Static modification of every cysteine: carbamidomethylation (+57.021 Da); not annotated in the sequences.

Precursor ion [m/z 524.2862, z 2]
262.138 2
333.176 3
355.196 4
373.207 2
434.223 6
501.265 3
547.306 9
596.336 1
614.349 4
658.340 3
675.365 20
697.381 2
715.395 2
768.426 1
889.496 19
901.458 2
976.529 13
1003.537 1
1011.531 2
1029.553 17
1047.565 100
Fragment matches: 262.138 y2 +DK | 333.176 y3 +A | 434.223 y4 +T | 547.306 y5 +I | 675.365 y6 +Q | 889.496 y7 +K(hib) | 976.529 y8 +S | 373.207 b3 +ASK(hib) | 501.265 b4 +Q | 614.349 b5 +I | 715.395 b6 +T | 901.458 b8 +AD | 658.340 y6-NH3 | 355.196 b3-H2O | 596.336 b5-H2O | 697.381 b6-H2O | 768.426 b7-H2O | 1047.565 prec
Ranking:
* ASK(hib)QITADK: very likely, 90%
Modified residues: hydroxyisobutyrylation on K3
Explained intensity: 91%
Cleavages seen: 8 of 8
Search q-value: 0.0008
Protein: ADP/ATP translocase 2 (Slc25a5, P51881)
Location: 41-49
Protein's organism: Mus musculus
Termini: one end was not made by the enzyme

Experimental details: The sample derives from Mus musculus. Conditions of this sample: material: kidney. The proteins underwent trypsin digestion. Spectra were acquired on timsTOF Pro. Processing: isotope clusters collapsed and converted to charge 1; other peaks left as measured.